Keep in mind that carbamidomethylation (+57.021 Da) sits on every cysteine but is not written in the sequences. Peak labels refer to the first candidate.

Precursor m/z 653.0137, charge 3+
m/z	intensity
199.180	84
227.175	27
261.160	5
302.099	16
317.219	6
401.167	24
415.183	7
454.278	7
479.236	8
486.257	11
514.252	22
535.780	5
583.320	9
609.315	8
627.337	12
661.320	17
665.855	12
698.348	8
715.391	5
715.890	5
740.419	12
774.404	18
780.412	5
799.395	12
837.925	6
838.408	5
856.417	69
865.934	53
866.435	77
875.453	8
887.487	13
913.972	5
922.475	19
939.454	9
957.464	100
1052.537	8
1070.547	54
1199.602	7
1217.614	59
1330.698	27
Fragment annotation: 317.219 -> y3; 454.278 -> y4; 583.320 -> y5; 698.348 -> y6; 799.395 -> y7; 856.417 -> y8; 957.464 -> y9; 479.236 -> y9++; 1070.547 -> y10; 535.780 -> y10++; 1217.614 -> y11; 609.315 -> y11++; 1330.698 -> y12; 665.855 -> y12++; 715.391 -> y13++; 865.934 -> y16++; 922.475 -> y17++; 227.175 -> b2; 627.337 -> b6; 740.419 -> b7; 887.487 -> b8; 838.408 -> y8-H2O; 939.454 -> y9-H2O; 1052.537 -> y10-H2O; 1199.602 -> y11-H2O; 199.180 -> a2; 261.160 -> internal LF; 302.099 -> internal GDE; 401.167 -> internal GDEV; 415.183 -> internal LGDE; 715.890 -> y13++ M+1; 866.435 -> y16++ M+1
Possible peptides:
1. LLGDEVLFLTGTDEHGLK 99%
Chemical formula: C88H141N21O29
Explained intensity: 89%
Bonds covered: 13 of 17
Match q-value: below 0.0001
Precursor neutral mass: 1956.019 Da
Stretches of unproven order: G3-E5, G16-K18

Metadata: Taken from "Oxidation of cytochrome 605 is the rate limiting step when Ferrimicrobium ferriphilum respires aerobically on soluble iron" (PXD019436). The sample is from Ferrimicrobium acidiphilum DSM 19497. The sample: strain: DSM 19497; material: cells. Cleaved with trypsin. Instrument used: Orbitrap Fusion. Fragmentation used: HCD.